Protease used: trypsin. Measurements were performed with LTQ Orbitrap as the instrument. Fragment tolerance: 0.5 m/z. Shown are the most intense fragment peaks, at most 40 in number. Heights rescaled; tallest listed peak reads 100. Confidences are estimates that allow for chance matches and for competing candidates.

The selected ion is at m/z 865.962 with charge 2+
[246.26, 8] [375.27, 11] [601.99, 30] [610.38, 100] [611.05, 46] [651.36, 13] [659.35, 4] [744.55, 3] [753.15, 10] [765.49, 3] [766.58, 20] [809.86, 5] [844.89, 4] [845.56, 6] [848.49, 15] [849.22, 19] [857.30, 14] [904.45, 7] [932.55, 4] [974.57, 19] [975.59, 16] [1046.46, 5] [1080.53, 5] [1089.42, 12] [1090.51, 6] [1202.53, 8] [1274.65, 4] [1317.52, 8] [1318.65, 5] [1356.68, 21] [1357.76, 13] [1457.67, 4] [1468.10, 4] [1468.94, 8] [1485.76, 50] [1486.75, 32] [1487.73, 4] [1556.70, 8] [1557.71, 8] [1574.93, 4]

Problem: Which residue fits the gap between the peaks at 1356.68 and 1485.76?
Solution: Peak-to-peak difference 129.08; matches glutamate (E), residue mass 129.04.

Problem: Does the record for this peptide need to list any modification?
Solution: No.

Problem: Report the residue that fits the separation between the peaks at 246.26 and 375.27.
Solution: With a residue mass of 129.04, glutamate (E) matches the gap of 129.01.

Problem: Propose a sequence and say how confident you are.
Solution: {"IIGIDLNANRFEEAR": "firm"}

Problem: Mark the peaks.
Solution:
610.38: y10++
1485.76: b13
1486.75: b13 M+1
1356.68: b12
974.57: y8-H2O
857.30: p-H2O++
651.36: y5
1357.76: b12 M+1
1089.42: y9-NH3
375.27: y3
753.15: y13++
1468.94: b13-NH3
1556.70: b14
1557.71: b14 M+1
1317.52: y11-NH3
246.26: y2
1202.53: y10-NH3
904.45: y7-NH3
1090.51: y9-NH3 M+1
1318.65: y11-NH3 M+1
1080.53: b10
1457.67: a13

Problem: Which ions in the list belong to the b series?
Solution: b10, b12, b13 and b14.